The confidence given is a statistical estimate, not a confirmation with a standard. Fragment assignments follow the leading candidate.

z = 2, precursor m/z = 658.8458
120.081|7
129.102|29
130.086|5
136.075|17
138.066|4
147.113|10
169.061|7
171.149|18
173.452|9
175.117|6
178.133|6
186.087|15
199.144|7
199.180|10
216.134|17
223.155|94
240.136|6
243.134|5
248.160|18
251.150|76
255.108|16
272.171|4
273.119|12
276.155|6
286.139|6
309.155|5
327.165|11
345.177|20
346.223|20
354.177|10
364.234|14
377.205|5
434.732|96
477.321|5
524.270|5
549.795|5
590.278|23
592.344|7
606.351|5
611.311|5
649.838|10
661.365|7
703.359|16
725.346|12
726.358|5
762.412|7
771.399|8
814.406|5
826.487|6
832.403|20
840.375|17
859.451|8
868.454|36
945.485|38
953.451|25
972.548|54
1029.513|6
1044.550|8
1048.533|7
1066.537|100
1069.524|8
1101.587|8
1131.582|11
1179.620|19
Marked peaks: [(147.113, "y1"), (248.160, "y2"), (377.205, "y3"), (524.270, "y4"), (611.311, "y5"), (725.346, "y6"), (840.375, "y7"), (953.451, "y8"), (1066.537, "y9"), (1179.620, "y10"), (251.150, "b2"), (364.234, "b3"), (477.321, "b4"), (592.344, "b5"), (1069.524, "b9"), (129.102, "y1-H2O"), (130.086, "y1-NH3"), (354.177, "y6-H2O 2+"), (1048.533, "y9-H2O"), (346.223, "b3-H2O"), (223.155, "a2"), (649.838, "precursor-H2O 2+"), (120.081, "imm F")]
Ranking: {"HILIDNSFETK": "99%"}
Elemental formula: C59H93N15O19 | Mass error: -0.1 ppm | Explained intensity: 47% | Bond coverage: 10 of 10 | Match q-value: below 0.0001

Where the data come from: Conditions of this sample: material: cell lysate; treatment: vehicle (DMSO); time: 4 h. The digestion used trypsin. The mass spectrometer was Orbitrap Fusion.